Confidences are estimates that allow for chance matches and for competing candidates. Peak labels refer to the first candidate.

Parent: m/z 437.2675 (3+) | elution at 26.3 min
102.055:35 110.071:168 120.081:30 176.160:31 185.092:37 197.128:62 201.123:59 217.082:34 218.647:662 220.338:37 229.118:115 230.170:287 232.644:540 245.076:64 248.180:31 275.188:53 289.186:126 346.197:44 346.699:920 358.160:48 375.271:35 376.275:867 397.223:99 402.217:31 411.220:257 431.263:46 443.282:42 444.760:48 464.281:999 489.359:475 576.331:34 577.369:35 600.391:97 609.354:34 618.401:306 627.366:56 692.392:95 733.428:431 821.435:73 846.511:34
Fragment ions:
  376.275 y1
  489.359 y2
  618.401 y3
  733.428 y4
  846.511 y5
  464.281 b2
  232.644 b2 2+
  577.369 b3
  289.186 b3 2+
  692.392 b4
  346.699 b4 2+
  821.435 b5
  411.220 b5 2+
  600.391 y3-H2O
  402.217 b5-H2O 2+
  431.263 precursor-H2O 3+
  201.123 internal LD-CO
  217.082 internal DE-CO
  229.118 internal LD
  245.076 internal DE
  358.160 internal LDE
  102.055 immonium E
  110.071 immonium H
  230.170 cleaved tag
Plausible peptides:
1. [TMT6plex]-PHLDELK[TMT6plex] - secure, 99%
Theoretical neutral mass: 1308.7807 Da
Precursor mass error: -0.0 ppm
Species: Oceanidesulfovibrio marinus
Precursor neutral mass: 1308.781 Da
Order not shown by the fragments: P1-H2

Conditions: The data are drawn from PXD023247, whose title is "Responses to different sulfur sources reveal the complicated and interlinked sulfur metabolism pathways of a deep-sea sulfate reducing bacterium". Sample organism: Oceanidesulfovibrio marinus. Recorded for this sample: run type: fraction series; strain: CS1; material: cells. Protease: trypsin. Acquisition: HCD on Q Exactive Plus.